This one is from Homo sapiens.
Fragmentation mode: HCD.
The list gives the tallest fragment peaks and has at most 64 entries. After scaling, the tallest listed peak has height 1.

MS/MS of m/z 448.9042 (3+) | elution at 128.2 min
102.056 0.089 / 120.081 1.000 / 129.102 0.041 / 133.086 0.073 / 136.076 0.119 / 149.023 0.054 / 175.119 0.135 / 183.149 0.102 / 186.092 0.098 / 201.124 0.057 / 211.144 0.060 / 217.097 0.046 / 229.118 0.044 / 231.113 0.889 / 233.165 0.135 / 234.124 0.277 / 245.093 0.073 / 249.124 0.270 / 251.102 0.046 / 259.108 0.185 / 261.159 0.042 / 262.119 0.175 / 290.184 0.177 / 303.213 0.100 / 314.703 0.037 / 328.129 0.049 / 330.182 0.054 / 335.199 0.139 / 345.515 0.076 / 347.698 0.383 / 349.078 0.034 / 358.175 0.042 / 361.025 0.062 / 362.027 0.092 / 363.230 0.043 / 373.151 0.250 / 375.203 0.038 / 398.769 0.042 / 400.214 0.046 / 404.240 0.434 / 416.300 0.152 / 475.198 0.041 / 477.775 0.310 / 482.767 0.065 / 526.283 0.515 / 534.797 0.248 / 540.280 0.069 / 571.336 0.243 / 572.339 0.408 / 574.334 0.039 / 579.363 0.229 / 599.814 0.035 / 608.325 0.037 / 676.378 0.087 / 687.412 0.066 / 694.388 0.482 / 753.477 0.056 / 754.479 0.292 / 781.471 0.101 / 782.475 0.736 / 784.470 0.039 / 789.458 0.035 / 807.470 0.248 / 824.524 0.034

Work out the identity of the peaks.
| m/z | ion |
|---|---|
| 102.056 | a1 |
| 120.081 | immonium F |
| 136.076 | immonium Y |
| 175.119 | y1 |
| 201.124 | internal LD-28 |
| 229.118 | internal LD |
| 233.165 | internal FL-28 |
| 234.124 | internal FN-28 |
| 249.124 | a2 |
| 259.108 | b2-18 |
| 261.159 | internal FL |
| 262.119 | internal FN |
| 290.184 | y4^2 |
| 303.213 | y2 |
| 347.698 | y5^2 |
| 373.151 | b3-18 |
| 375.203 | internal NFL |
| 404.240 | y6^2 |
| 416.300 | y3 |
| 477.775 | y7^2 |
| 526.283 | y8-17^2 |
| 534.797 | y8^2 |
| 579.363 | y4 |
| 599.814 | y9-17^2 |
| 608.325 | y9^2 |
| 676.378 | y5-18 |
| 694.388 | y5 |
| 789.458 | y6-18 |
| 807.470 | y6 |

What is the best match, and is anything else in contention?
EFNFLDYLKR (very strong)

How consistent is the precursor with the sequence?
The mass error is +2.5 ppm, as the calculated m/z is 448.9031.